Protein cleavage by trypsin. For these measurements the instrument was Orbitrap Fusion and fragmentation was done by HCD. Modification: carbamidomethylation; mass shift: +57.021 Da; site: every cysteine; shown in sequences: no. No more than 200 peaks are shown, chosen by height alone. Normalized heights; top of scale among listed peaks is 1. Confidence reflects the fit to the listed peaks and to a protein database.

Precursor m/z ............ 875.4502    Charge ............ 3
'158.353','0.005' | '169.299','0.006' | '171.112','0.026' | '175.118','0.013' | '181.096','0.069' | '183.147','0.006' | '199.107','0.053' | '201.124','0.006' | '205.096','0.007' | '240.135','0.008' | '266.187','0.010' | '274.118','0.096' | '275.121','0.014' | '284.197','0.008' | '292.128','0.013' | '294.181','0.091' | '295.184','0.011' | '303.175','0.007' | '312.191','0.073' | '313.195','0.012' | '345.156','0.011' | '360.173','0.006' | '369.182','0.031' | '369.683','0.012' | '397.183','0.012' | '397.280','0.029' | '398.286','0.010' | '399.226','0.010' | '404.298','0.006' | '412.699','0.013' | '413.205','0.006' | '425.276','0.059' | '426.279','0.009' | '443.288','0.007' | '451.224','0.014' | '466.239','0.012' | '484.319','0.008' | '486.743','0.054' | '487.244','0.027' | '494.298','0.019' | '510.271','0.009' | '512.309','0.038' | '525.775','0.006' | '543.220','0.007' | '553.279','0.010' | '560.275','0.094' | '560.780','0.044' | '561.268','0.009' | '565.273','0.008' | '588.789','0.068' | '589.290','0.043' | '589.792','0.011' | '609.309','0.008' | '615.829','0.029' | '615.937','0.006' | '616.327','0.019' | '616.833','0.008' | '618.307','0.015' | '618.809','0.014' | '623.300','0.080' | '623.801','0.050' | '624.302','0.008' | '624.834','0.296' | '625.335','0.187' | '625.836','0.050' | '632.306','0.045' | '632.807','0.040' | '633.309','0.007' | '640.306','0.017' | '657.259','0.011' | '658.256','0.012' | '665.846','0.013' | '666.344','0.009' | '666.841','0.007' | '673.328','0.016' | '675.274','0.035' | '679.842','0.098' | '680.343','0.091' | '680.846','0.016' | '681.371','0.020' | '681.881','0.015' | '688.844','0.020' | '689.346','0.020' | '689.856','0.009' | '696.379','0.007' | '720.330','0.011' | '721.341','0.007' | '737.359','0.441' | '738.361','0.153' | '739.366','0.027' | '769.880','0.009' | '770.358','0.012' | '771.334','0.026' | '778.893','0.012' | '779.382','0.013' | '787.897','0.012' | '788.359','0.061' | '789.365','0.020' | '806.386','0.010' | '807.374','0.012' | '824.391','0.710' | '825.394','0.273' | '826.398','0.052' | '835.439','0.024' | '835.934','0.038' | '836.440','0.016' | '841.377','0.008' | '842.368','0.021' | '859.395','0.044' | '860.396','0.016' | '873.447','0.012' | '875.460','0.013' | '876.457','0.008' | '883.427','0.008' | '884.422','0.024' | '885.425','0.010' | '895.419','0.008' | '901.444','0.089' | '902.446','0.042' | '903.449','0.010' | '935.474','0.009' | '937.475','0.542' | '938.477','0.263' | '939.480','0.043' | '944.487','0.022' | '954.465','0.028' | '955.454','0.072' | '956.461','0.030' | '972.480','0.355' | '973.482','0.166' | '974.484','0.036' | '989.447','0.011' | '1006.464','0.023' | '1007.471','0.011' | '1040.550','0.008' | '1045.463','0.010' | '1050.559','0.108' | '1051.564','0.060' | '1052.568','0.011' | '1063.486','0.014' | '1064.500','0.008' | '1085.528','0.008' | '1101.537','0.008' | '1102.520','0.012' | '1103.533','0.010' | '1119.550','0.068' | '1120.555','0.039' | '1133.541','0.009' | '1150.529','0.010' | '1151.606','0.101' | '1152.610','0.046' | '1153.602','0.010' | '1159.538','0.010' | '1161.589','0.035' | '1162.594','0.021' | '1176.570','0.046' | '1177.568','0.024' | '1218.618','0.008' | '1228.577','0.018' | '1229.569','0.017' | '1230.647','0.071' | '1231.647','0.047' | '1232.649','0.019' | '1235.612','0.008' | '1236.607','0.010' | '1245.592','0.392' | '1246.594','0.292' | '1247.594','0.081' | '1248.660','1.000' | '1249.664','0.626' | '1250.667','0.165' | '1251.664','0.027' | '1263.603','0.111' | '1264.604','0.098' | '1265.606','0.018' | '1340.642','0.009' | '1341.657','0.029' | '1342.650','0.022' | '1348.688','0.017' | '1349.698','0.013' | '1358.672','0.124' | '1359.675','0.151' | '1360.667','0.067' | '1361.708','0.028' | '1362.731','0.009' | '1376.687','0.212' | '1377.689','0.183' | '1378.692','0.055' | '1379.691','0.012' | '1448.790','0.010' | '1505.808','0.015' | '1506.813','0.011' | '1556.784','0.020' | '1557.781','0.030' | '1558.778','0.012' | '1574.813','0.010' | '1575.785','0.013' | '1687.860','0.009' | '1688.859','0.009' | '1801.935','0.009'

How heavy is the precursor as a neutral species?
In daltons, 2623.329, from (m/z − 1.00728) × 3.

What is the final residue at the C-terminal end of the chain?
Arginine (R)

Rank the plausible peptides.
LPANNYDLAFGSLPTLISPSSYQR, 90% / PLANNYDLAFGSLPTLISPSSYQR, 5%
Two adjacent residues could be the other way round.

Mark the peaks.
[(175.12, "y1"), (303.18, "y2"), (466.24, "y3"), (553.28, "y4"), (640.31, "y5"), (737.36, "y6"), (369.18, "y6^2"), (824.39, "y7"), (412.70, "y7^2"), (937.48, "y8"), (1050.56, "y9"), (1151.61, "y10"), (1248.66, "y11"), (624.83, "y11^2"), (681.37, "y12^2"), (1505.81, "y14"), (510.27, "b5"), (673.33, "b6"), (788.36, "b7"), (901.44, "b8"), (972.48, "b9"), (1119.55, "b10"), (1176.57, "b11"), (1263.60, "b12"), (1376.69, "b13"), (1687.86, "b16"), (720.33, "y6-17"), (806.39, "y7-18"), (1230.65, "y11-18"), (615.83, "y11-18^2"), (771.33, "b7-17"), (883.43, "b8-18"), (884.42, "b8-17"), (954.47, "b9-18"), (955.45, "b9-17"), (1101.54, "b10-18"), (1102.52, "b10-17"), (1159.54, "b11-17"), (1245.59, "b12-18"), (1358.67, "b13-18"), (1556.78, "b15-18"), (183.15, "a2"), (873.45, "a8"), (944.49, "a9"), (1235.61, "a12"), (1348.69, "a13"), (171.11, "int. PT-28"), (181.10, "int. PT-18"), (199.11, "int. PT"), (201.12, "int. SL"), (205.10, "int. FG"), (292.13, "int. YQ"), (294.18, "int. LPT-18"), (312.19, "int. LPT"), (397.18, "int. PANN"), (399.23, "int. SLPT"), (425.28, "int. LPTL"), (512.31, "int. PTLIS"), (675.27, "int. PANNYD"), (295.18, "int. LPT-18 13C"), (313.20, "int. LPT 13C"), (369.68, "y6^2 13C"), (413.21, "y7^2 13C"), (426.28, "int. LPTL 13C"), (616.33, "y11-18^2 13C"), (616.83, "y11-18^2 13C2"), (625.34, "y11^2 13C"), (625.84, "y11^2 13C2"), (738.36, "y6 13C"), (739.37, "y6 13C2"), (789.37, "b7 13C"), (825.39, "y7 13C"), (826.40, "y7 13C2"), (885.43, "b8-17 13C"), (902.45, "b8 13C"), (903.45, "b8 13C2"), (938.48, "y8 13C"), (939.48, "y8 13C2"), (956.46, "b9-17 13C"), (973.48, "b9 13C"), (974.48, "b9 13C2"), (1051.56, "y9 13C"), (1052.57, "y9 13C2"), (1103.53, "b10-17 13C"), (1120.56, "b10 13C"), (1152.61, "y10 13C"), (1177.57, "b11 13C"), (1231.65, "y11-18 13C"), (1232.65, "y11-18 13C2"), (1236.61, "a12 13C"), (1246.59, "b12-18 13C"), (1247.59, "b12-18 13C2"), (1249.66, "y11 13C"), (1250.67, "y11 13C2"), (1251.66, "y11 13C3"), (1264.60, "b12 13C"), (1265.61, "b12 13C2"), (1349.70, "a13 13C"), (1359.68, "b13-18 13C"), (1360.67, "b13-18 13C2"), (1377.69, "b13 13C"), (1378.69, "b13 13C2"), (1379.69, "b13 13C3"), (1506.81, "y14 13C"), (1557.78, "b15-18 13C"), (1558.78, "b15-18 13C2"), (1688.86, "b16 13C")]

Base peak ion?
Ion: y11. m/z: 1248.660. Corresponds to the last 11 residues (PTLISPSSYQR), charge 1+.

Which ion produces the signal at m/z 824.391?
m/z 824.391, ion y7, the last 7 residues (SPSSYQR), charge 1+.